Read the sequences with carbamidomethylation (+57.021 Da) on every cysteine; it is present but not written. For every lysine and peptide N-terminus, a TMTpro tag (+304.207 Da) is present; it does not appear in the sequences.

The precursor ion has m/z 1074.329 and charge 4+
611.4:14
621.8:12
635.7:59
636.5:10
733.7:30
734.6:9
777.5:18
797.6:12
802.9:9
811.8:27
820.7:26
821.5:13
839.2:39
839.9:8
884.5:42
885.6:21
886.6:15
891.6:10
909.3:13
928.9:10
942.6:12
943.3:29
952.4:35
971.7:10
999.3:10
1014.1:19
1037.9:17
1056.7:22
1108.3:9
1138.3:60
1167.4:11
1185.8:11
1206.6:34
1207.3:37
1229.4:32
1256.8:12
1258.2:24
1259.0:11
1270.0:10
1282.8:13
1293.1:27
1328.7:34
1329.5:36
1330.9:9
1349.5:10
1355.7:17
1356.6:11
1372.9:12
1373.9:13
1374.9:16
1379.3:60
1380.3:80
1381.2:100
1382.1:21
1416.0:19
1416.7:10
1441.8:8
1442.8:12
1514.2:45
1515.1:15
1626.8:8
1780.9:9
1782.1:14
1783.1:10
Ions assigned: y2 at 611.4, y4 at 797.6, y5 at 884.5, y6 at 999.3, y7 at 1056.7, y9 at 1256.8, y11 at 1441.8, y14 at 1780.9, y17^2 at 1206.6, y19^2 at 1328.7, b6^2 at 635.7, b8^2 at 733.7, b10^2 at 820.7, b12^2 at 942.6, b15^2 at 1258.2, b15^3 at 839.2, b18^3 at 952.4, y8 or b26^3 at 1185.8, y5 13C at 885.6
Proposed peptides: {"DTTQSKPVSSPFPTKPLEGQAEGDSGECK": "confident, 99%"}
Modified residues: only the fixed ones; Chemical formula: C161[13C]28H305N39[15N]8O62S; Monoisotopic mass: 4293.2581 Da; Intensity explained: 32%; Bonds covered: 12 of 28; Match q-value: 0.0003; Protein: Nuclear pore complex protein Nup50 (NUP50, Q9UKX7); Position in protein: 306-334; Observed mass: 4293.287 Da

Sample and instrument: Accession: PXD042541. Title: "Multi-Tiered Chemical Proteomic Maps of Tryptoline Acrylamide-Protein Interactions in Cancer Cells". The origin of the sample is Homo sapiens. The sample: strain: Ramos; material: cells. enzyme=trypsin. Peptides were fragmented with CID. Low-resolution MS/MS; allow 0.5 m/z on fragment masses.